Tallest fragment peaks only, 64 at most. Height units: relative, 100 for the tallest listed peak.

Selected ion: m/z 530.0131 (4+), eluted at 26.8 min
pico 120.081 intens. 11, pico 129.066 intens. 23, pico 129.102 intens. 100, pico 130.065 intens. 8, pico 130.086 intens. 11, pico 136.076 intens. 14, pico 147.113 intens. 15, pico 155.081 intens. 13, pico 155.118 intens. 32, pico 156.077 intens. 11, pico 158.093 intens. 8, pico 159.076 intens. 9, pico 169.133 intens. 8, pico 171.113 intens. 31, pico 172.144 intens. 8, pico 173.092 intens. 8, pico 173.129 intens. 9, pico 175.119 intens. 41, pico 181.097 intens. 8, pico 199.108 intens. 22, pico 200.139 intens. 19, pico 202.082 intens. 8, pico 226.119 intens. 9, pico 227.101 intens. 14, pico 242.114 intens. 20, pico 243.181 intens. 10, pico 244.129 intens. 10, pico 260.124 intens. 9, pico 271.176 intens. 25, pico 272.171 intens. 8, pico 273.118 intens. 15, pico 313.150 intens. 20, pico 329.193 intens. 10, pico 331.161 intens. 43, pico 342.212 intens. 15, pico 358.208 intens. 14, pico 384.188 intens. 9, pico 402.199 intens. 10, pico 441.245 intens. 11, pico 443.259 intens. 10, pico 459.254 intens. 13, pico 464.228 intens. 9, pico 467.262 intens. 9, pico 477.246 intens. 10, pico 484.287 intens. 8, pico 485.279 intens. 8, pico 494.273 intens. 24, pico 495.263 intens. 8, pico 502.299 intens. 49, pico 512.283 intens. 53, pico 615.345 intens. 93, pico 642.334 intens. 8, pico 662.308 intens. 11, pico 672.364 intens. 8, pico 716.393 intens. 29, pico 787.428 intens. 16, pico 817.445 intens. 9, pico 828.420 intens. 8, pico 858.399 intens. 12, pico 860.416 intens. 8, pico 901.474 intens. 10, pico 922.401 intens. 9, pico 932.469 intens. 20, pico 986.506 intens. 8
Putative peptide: AGAPTPESDKLKSEGNAAM(ox)AR
How sure: 0.90
Other contenders: none
Elemental formula: C86H145N27O33S
Error: +0.7 ppm
Share of listed intensity explained: 13%
Bonds covered: 5 of 20
Measured neutral mass: 2116.023 Da
Fragment annotation: 175.12 (y1), 129.07 (b2), 329.19 (y3-CH4SO), 477.25 (b6-H2O), 922.40 (y9), 464.23 (y4), 828.42 (y16-CH4SO(2+)), 986.51 (y10-CH4SO), 860.42 (y16(2+)), 642.33 (y7-CH4SO), 158.09 (y1-NH3)

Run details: Sample conditions: material: conidial surface peptides (trypsin shaving); medium: potato dextrose agar. Enzyme: trypsin. Spectrometer: Q Exactive HF.